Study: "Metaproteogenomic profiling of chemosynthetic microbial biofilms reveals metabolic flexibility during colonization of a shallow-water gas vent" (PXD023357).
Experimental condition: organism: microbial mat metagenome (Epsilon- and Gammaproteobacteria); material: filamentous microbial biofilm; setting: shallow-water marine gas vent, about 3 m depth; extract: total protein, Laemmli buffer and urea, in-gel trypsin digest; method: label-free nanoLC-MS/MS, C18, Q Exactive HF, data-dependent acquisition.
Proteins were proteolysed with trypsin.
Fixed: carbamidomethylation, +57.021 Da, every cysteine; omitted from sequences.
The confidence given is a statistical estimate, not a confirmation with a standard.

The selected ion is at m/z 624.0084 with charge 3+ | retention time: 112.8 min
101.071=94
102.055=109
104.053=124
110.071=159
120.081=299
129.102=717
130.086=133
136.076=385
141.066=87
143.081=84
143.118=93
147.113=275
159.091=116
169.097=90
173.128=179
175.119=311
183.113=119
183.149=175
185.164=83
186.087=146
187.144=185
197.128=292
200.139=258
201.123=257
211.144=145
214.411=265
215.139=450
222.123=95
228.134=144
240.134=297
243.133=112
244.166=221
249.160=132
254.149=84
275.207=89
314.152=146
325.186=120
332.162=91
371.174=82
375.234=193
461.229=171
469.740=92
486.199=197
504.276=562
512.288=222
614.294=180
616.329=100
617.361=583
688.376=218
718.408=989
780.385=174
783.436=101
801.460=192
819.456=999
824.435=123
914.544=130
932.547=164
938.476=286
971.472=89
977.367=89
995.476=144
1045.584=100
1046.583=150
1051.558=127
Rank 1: (pyro)-QKMDKPLNITTIETVR 0.99
Mods: cyclisation to pyroglutamate on the N-terminus; Elemental formula: C81H140N22O26S; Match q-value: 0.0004; Measured neutral mass: 1869.003 Da; Order not shown by the fragments: Q1-K2, P6-L7, T14-V15
Assigned peaks: 101.071 is imm. Q; 102.055 is imm. E; 104.053 is imm. M; 173.128 is internal TV-28; 175.119 is y1; 183.113 is internal TV-18; 183.149 is internal PL-28; 187.144 is internal IT-28; 197.128 is internal IT-18; 200.139 is internal LN-28; 201.123 is internal TV; 211.144 is internal PL; 215.139 is internal IT; 222.123 is b2-18; 228.134 is internal LN; 240.134 is b2; 243.133 is internal IE; 325.186 is internal PLN; 371.174 is b3; 375.234 is y3; 461.229 is b8-17^2; 469.740 is b8^2; 486.199 is b4; 504.276 is y4; 614.294 is b5; 617.361 is y5; 718.408 is y6; 819.456 is y7; 824.435 is b7; 932.547 is y8; 938.476 is b8; 1046.583 is y9; 1051.558 is b9